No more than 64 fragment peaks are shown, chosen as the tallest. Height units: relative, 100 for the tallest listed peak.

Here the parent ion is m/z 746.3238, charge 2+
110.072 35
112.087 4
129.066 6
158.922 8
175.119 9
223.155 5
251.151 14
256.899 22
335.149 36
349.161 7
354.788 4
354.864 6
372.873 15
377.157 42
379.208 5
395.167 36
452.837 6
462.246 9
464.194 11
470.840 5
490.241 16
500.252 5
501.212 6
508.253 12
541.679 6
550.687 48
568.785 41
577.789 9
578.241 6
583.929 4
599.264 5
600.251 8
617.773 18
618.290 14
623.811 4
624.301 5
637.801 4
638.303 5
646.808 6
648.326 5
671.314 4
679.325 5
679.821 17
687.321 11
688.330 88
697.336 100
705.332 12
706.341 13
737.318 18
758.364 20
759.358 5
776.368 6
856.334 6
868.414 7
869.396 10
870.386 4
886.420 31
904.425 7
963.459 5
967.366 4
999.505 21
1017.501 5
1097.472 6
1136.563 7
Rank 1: EQHLQS(ph)PKEC(cam)R
Probability: 0.99
Calculated monoisotopic mass: 1490.6337 Da | Precursor mass error: -0.5 ppm | Matched intensity: 57% | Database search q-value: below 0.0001 | From protein: Semaphorin-4A (SEMA4A, Q9H3S1) | Protein positions: 733-743 | Taxon: Homo sapiens | Neutral mass: 1490.633 Da | Order not shown by the fragments: E1-Q2, S6-K8
Labelled peaks: y1 175.119, y2 335.149, y3 464.194, y6 856.334, y8 1097.472, y9^2 617.773, b3 395.167, b4 508.253, y6-98 758.364, y7-98 886.420, y7-17 967.366, y8-98 999.505, y8-98^2 500.252, y9-98 1136.563, y9-98^2 568.785, b3-18 377.157, b4-18 490.241, b5-18 618.290, b6-98 705.332, prec-98^2 697.336, prec-18^2 737.318, int. HL-28 223.155, int. HL 251.151, int. QHL 379.208, imm. H 110.072, imm. R-17 112.087

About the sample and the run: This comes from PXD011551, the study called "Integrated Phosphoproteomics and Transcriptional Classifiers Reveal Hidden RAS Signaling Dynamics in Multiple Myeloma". Biological source: Homo sapiens. Experimental condition: health: multiple myeloma; strain: MM.1S; extract: phosphopeptide enrichment (Fe3+-IMAC). Digestion protease: trypsin. Instrument: Q Exactive Plus, HCD.